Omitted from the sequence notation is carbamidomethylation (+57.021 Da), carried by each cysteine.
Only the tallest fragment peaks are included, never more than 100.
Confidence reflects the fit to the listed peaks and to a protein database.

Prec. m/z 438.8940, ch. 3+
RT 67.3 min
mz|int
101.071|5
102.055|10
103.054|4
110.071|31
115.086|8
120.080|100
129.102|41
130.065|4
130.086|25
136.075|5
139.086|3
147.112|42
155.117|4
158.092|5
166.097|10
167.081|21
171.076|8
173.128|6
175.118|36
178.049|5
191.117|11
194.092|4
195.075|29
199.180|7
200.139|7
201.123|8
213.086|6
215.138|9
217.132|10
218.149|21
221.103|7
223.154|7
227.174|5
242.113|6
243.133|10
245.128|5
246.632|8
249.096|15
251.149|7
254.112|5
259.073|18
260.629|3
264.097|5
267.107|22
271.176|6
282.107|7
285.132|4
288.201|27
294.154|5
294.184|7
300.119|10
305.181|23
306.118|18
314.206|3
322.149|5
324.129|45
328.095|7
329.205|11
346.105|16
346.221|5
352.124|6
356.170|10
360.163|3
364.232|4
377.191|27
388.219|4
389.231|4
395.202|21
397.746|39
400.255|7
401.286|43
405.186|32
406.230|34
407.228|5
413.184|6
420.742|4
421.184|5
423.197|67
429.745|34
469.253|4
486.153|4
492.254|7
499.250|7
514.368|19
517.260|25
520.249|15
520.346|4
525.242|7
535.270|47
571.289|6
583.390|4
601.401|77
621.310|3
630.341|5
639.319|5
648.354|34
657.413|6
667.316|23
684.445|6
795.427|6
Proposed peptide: EHGVPFLETSAK (firm, 99%)
Modified residues: none | Chemical formula: C59H91N15O19 | Mass error: -1.1 ppm | Share of listed intensity explained: 52% | Cleavages seen: 10 of 11 | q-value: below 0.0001 | Stretches of unproven order: E1-H2
Fragment matches: {"102.055": "a1", "110.071": "Imm-H", "120.080": "Imm-F", "129.102": "y1-H2O", "130.086": "y1-NH3", "147.112": "y1", "200.139": "y2-H2O", "201.123": "y2-NH3", "215.138": "int(LE-CO)", "217.132": "int(PF-CO)", "218.149": "y2", "243.133": "int(LE)", "245.128": "int(PF)", "249.096": "b2-H2O", "260.629": "b5²⁺", "267.107": "b2", "294.154": "int(HGV)", "305.181": "y3", "306.118": "b3-H2O", "324.129": "b3", "388.219": "y4-H2O", "395.202": "a4", "405.186": "b4-H2O", "406.230": "y4", "423.197": "b4", "492.254": "a5", "517.260": "y5-H2O", "520.249": "b5", "535.270": "y5", "630.341": "y6-H2O", "639.319": "a6", "648.354": "y6", "667.316": "b6", "795.427": "y7"}

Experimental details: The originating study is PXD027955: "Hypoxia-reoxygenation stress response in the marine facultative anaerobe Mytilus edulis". This sample is of Mytilus edulis origin. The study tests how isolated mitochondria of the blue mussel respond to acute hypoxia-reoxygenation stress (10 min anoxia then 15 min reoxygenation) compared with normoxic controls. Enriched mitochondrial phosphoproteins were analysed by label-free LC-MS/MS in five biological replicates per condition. Sample details: material: digestive gland mitochondria; extract: phosphoprotein enrichment; treatment: normoxic control. Cleaved with trypsin. Analysis was carried out on Q Exactive.